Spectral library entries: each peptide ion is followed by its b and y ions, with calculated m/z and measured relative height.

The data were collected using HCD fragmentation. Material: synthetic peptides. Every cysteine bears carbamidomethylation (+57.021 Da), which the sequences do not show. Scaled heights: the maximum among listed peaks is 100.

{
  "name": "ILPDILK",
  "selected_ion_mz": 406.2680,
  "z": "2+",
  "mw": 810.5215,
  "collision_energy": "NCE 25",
  "MZ": [147.113, 227.175, 260.197, 293.184, 349.726, 373.281, 439.255, 488.308, 552.339, 585.361, 698.445],
  "ab": [1, 21, 3, 19, 1, 5, 5, 2, 1, 100, 6],
  "annotation": ["y1", "b2", "y2", "y5 2+", "y6 2+", "y3", "b4", "y4", "b5", "y5", "y6"]
}

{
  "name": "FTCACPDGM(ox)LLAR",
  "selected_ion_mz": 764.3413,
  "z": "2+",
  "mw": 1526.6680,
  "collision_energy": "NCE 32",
  "MZ": [175.119, 246.156, 249.123, 359.240, 409.154, 444.734, 472.324, 480.191, 524.749, 619.360, 640.222, 640.283, 676.381, 690.807, 791.408, 888.461, 1048.491, 1119.529, 1169.442, 1279.559, 1380.607],
  "ab": [9, 9, 12, 6, 19, 6, 5, 15, 11, 1, 2, 1, 21, 1, 6, 100, 29, 18, 1, 7, 1],
  "annotation": ["y1", "y2", "b2", "y3", "b3", "y8 2+", "y4", "b4", "y9 2+", "y5", "b5", "y11 2+", "y6", "y12 2+", "y7", "y8", "y9", "y10", "b10", "y11", "y12"]
}

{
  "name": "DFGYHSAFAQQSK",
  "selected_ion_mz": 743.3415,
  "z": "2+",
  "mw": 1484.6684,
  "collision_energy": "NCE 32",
  "MZ": [147.113, 234.145, 263.103, 320.124, 362.203, 483.187, 490.262, 498.714, 502.251, 561.299, 562.743, 583.783, 612.294, 620.246, 685.828, 707.278, 778.315, 866.437, 925.384, 996.421, 1003.496, 1124.480, 1223.580, 1252.538, 1339.570],
  "ab": [58, 100, 59, 94, 44, 5, 17, 10, 60, 37, 5, 11, 28, 46, 31, 38, 38, 87, 44, 40, 49, 21, 8, 5, 5],
  "annotation": ["y1", "y2", "b2", "b3", "y3", "b4", "y4", "b9 2+", "y9 2+", "y5", "b10 2+", "y10 2+", "y11 2+", "b5", "y12 2+", "b6", "b7", "y8", "b8", "b9", "y9", "b10", "y11", "b11", "b12"]
}

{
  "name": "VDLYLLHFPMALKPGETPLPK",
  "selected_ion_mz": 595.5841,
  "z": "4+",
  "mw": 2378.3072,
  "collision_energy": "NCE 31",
  "MZ": [147.113, 215.103, 244.166, 328.187, 419.737, 427.742, 454.302, 460.264, 483.785, 491.250, 554.973, 575.845, 592.667, 604.334, 630.362, 641.365, 684.717, 689.892, 722.411, 741.414, 760.754, 763.426, 831.955, 838.467, 854.477, 888.497, 945.039, 966.562, 1378.776],
  "ab": [12, 33, 57, 12, 45, 5, 11, 8, 14, 5, 14, 5, 15, 4, 23, 5, 27, 44, 30, 9, 42, 37, 25, 100, 5, 13, 10, 6, 6],
  "annotation": ["y1", "b2", "y2", "b3", "y8 2+", "b7 2+", "y4", "y13 3+", "y9 2+", "b4", "y15 3+", "y11 2+", "y16 3+", "b5", "y17 3+", "y12 2+", "y18 3+", "y13 2+", "y19 3+", "y7", "y20 3+", "y14 2+", "y15 2+", "y8", "b7", "y16 2+", "y17 2+", "y9", "y13"]
}

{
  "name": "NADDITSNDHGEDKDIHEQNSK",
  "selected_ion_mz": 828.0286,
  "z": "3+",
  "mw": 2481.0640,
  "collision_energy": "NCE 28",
  "MZ": [186.087, 301.114, 348.188, 371.678, 416.141, 428.220, 476.246, 529.225, 549.781, 605.289, 607.294, 700.326, 742.348, 768.856, 826.369, 855.432, 926.906, 977.430, 1033.972, 1091.486, 1098.554, 1148.999, 1184.518, 1399.645],
  "ab": [42, 8, 5, 4, 28, 6, 12, 10, 6, 12, 5, 7, 14, 31, 6, 13, 31, 100, 31, 41, 5, 69, 8, 6],
  "annotation": ["b2", "b3", "y3", "y6 2+", "b4", "y7 2+", "y4", "b5", "y9 2+", "y5", "y10 2+", "y12 2+", "y6", "y13 2+", "y14 2+", "y7", "y16 2+", "y17 2+", "y18 2+", "y19 2+", "y9", "y20 2+", "y21 2+", "y12"]
}

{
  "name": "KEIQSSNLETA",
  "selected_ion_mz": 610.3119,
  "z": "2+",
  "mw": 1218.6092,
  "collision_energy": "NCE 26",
  "MZ": [191.103, 258.145, 320.145, 371.229, 394.201, 450.743, 499.287, 515.264, 547.272, 565.788, 586.320, 634.304, 673.352, 721.336, 787.394, 849.395, 900.479, 1029.521, 1130.569],
  "ab": [78, 2, 5, 9, 3, 12, 12, 10, 2, 25, 5, 1, 4, 2, 31, 2, 48, 100, 1],
  "annotation": ["y2", "b2", "y3", "b3", "b7 2+", "b8 2+", "b4", "b9 2+", "y5", "b10 2+", "b5", "y6", "b6", "y7", "b7", "y8", "b8", "b9", "b10"]
}